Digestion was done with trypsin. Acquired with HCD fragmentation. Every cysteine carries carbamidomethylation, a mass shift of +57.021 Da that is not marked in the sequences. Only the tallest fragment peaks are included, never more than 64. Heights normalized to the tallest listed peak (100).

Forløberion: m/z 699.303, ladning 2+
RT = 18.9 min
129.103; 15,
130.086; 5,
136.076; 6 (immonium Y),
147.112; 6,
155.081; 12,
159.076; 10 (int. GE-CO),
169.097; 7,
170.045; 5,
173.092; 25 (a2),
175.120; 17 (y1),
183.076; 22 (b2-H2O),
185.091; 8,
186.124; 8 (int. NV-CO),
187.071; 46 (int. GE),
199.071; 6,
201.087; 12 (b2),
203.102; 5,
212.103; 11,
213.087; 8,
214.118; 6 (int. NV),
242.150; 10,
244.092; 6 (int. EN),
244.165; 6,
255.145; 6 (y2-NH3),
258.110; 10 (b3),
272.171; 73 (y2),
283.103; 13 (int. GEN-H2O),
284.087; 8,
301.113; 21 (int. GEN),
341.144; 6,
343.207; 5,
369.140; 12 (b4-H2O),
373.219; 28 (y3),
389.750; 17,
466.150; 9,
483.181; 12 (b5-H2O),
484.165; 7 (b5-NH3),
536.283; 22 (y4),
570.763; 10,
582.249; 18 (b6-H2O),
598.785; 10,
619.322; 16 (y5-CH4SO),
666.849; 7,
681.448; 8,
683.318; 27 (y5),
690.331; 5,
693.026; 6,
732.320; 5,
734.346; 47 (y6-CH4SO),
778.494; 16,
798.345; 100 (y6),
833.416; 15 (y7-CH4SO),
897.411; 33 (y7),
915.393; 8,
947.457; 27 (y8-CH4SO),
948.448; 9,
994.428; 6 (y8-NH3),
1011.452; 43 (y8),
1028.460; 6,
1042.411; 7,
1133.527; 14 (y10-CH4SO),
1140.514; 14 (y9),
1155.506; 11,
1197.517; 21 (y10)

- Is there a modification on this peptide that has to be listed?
  Yes, list oxidation on M8.

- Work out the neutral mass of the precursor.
  Computed: 1396.591 Da. Method: (m/z − 1.00728) × 2.

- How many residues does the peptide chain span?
  12 residues in total.

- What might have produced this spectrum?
  EAGENVDM(+15.99)YTPR (confidence 99%)

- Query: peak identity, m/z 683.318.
  m/z 683.318: y5, the last 5 residues (MYTPR), charge 1+.

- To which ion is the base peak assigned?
  The peak at m/z 798.345 belongs to y6, i.e. the last 6 residues (DMYTPR), charge 1+.